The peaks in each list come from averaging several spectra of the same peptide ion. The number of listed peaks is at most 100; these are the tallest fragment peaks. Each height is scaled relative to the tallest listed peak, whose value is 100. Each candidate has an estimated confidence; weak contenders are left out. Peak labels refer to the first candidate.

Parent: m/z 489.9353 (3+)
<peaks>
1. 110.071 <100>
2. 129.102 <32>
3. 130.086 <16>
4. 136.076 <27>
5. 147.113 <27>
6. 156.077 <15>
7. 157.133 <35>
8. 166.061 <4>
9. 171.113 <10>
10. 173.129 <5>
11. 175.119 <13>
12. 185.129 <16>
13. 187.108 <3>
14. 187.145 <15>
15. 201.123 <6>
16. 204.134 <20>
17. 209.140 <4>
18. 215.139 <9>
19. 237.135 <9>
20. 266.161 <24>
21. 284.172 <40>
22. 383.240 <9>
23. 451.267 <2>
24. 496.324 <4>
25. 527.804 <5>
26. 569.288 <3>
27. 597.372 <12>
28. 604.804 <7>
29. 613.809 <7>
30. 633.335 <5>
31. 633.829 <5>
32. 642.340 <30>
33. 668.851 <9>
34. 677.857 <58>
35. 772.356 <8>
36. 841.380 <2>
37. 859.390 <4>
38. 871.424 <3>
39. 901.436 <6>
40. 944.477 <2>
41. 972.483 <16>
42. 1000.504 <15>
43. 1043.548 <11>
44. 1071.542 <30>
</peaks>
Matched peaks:
110.071	imm. H
129.102	y1-H2O
130.086	y1-NH3
147.113	y1
157.133	a2
173.129	VT-CO internal
185.129	b2
187.108	SV internal
187.145	TL-CO internal
201.123	VT internal
209.140	VH-CO internal
215.139	TL internal
237.135	VH internal
266.161	y2-H2O
284.172	y2
383.240	y3
451.267	TLVH internal
496.324	y4
527.804	y9++
597.372	y5
633.335	y11-H2O++
633.829	y11-NH3++
642.340	y11++
668.851	y12-H2O++
677.857	y12++
772.356	b7
871.424	b8
944.477	a9
972.483	b9
Best match: IANDRDSVTLVHK
Posterior probability: 99%
Calculated mass: 1466.7841 Da
Protein: Isocitrate dehydrogenase [NADP] (icd, P08200)
Organism: Escherichia coli
Order not shown by the fragments: N3-D4, R5-S7

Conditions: Source organism: Escherichia coli. Fragment ions were generated by HCD.